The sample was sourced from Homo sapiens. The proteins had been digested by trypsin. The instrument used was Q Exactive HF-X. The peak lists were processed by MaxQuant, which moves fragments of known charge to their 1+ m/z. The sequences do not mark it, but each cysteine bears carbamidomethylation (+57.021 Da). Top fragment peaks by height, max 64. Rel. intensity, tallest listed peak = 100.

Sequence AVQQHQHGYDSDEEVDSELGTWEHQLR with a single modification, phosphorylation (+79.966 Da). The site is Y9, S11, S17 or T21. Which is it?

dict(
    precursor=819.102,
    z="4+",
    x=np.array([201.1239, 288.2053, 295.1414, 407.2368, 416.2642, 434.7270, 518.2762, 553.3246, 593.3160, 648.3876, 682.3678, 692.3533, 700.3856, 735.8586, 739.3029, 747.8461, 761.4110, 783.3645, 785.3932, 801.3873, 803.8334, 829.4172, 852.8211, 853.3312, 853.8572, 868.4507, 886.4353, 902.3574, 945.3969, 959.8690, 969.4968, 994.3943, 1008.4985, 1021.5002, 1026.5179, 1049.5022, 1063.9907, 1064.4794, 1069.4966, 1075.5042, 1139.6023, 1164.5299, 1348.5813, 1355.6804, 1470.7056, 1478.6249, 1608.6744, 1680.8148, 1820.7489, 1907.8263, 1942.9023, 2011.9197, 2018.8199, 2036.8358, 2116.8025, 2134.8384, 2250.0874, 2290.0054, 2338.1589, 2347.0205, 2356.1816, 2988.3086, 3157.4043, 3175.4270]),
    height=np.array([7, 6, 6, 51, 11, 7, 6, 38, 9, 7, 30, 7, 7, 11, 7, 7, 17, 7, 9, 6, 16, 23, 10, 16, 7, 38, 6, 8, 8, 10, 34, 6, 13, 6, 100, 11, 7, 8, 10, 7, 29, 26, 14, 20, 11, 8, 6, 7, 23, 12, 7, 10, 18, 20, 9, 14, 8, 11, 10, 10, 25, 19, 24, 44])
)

There is a fit between b9 at 1049.5022 and b10 at 1164.5299 and S11, and none between b9 at 1049.5022 and b10 at 1164.5299 and Y9. The fragment evidence, y12^2 at 735.8586, y11 at 1355.6804 and y12 at 1470.7056, agrees with S11 but not with S17. y7 at 969.4968, y8 at 1026.5179 and y9 at 1139.6023 will fit S11 but will not fit T21. Site = S11; peptide = AVQQHQHGYDS[Phospho]DEEVDSELGTWEHQLR.

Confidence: 0.99
What each peak is:
m/z 288.2053: y2 +LR
m/z 416.2642: y3 +Q
m/z 553.3246: y4 +H
m/z 682.3678: y5 +E
m/z 868.4507: y6 +W
m/z 434.7270: y6^2
m/z 969.4968: y7 +T
m/z 1026.5179: y8 +G
m/z 1139.6023: y9 +L
m/z 1355.6804: y11 +SE
m/z 1470.7056: y12 +D
m/z 735.8586: y12^2
m/z 785.3932: y13^2 +V
m/z 1942.9023: y16 +DEE
m/z 692.3533: b6
m/z 829.4172: b7 +H
m/z 886.4353: b8 +G
m/z 1049.5022: b9 +Y
m/z 1164.5299: b10 +D
m/z 852.8211: b14^2
m/z 902.3574: b15^2 +V
m/z 959.8690: b16^2 +D
m/z 1008.4985: y8-H2O
m/z 1680.8148: y14-H2O
m/z 2011.9197: y17-H3PO4
m/z 2290.0054: y19-H3PO4
m/z 2347.0205: y20-H3PO4
m/z 1348.5813: b12-H3PO4
m/z 803.8334: b14-H3PO4^2
m/z 1820.7489: b16-H3PO4
m/z 994.3943: b17-H2O^2
m/z 2036.8358: b18-H3PO4
m/z 2116.8025: b18-H2O
m/z 1021.5002: a9